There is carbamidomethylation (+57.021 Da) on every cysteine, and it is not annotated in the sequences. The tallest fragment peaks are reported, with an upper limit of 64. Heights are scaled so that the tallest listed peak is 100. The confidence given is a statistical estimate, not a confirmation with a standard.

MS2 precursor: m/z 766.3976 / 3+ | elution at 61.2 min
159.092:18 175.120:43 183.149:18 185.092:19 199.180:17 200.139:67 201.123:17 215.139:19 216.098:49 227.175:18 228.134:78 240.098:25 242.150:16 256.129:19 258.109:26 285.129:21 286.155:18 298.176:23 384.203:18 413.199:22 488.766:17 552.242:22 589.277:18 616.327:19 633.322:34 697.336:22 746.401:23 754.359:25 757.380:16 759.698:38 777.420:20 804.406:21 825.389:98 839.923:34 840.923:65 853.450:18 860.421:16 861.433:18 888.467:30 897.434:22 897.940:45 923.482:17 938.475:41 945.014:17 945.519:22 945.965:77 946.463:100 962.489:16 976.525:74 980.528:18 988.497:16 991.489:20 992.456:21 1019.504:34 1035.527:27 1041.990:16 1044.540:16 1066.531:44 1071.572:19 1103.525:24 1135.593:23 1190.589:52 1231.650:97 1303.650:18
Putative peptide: FHVSPEGALQPGTPLFATHYK
Match probability: 0.90
Monoisotopic mass: 2296.1641 Da
Bond coverage: 8 of 20
Neutral mass: 2296.171 Da
Residues the ladder does not order: F1-V3, S4-E6, P11-T13, P14-F16, A17-K21
Peak assignments: {"240.098": "int(EGA-18)", "242.150": "int(GAL)", "256.129": "int(PGT)", "258.109": "int(EGA)", "384.203": "b3", "413.199": "b8^2", "488.766": "y8^2", "616.327": "y11^2", "697.336": "b6", "754.359": "b7", "825.389": "b8", "839.923": "b16^2", "938.475": "b9", "976.525": "y8", "1066.531": "b10", "1231.650": "y11", "1303.650": "b13-18"}

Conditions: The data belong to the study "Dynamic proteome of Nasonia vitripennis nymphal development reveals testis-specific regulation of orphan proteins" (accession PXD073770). The specimen is from Nasonia vitripennis. Proteins were digested with trypsin. Tandem mass spectra were obtained on Q Exactive HF.